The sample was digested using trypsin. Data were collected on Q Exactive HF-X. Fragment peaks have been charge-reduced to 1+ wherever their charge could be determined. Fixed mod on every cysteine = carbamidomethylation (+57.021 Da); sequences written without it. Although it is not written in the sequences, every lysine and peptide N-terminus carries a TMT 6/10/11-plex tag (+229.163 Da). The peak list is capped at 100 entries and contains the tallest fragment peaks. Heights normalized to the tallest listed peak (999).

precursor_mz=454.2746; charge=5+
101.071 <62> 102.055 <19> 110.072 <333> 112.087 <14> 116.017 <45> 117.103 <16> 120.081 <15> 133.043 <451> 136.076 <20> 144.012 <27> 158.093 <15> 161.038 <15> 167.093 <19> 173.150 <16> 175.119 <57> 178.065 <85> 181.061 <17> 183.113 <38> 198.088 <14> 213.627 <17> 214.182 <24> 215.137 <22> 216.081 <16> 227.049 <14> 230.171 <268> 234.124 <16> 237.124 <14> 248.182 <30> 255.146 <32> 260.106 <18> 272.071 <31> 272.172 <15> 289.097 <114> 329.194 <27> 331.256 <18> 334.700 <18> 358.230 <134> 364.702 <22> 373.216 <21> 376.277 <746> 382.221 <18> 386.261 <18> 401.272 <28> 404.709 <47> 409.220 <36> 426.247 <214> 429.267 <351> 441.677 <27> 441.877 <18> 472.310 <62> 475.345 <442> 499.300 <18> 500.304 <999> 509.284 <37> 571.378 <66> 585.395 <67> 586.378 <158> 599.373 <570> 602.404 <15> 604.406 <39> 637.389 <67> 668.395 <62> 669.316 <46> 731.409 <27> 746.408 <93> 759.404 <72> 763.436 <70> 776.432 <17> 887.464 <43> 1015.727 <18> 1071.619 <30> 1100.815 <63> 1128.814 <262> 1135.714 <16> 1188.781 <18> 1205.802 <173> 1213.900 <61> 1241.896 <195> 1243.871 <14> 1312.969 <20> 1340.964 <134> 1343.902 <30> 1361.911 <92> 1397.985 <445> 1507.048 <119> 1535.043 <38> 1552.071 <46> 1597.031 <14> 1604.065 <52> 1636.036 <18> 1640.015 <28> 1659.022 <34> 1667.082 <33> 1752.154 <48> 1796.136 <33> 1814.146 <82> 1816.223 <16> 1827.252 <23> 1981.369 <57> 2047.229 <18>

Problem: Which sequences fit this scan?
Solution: KKALIVGHCM[Oxidation]PGPR - near certain

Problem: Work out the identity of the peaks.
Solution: 110.072 [imm H]; 112.087 [imm R-17]; 133.043 [imm C(cam)]; 158.093 [y1-17]; 175.119 [y1]; 213.627 [y4^2+]; 230.171 [cleaved tag]; 255.146 [y2-17]; 272.172 [y2]; 329.194 [y3]; 409.220 [y4-17]; 426.247 [y4]; 509.284 [y5-64]; 669.316 [y6-64]; 1015.727 [b3]; 1100.815 [a4]; 1128.814 [b4]; 1213.900 [a5]; 1241.896 [b5]; 1312.969 [a6]; 1340.964 [b6]; 1397.985 [b7]; 1507.048 [a8]; 1535.043 [b8]

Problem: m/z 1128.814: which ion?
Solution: m/z 1128.814 is assigned as b4, that is, the first 4 residues (KKAL), charge 1+.

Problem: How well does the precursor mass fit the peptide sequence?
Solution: Computed m/z 454.2748, giving -0.4 ppm error.

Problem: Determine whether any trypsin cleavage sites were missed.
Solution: 2, after K1 and K2.

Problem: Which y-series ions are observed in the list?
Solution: y1, y2, y3 and y4.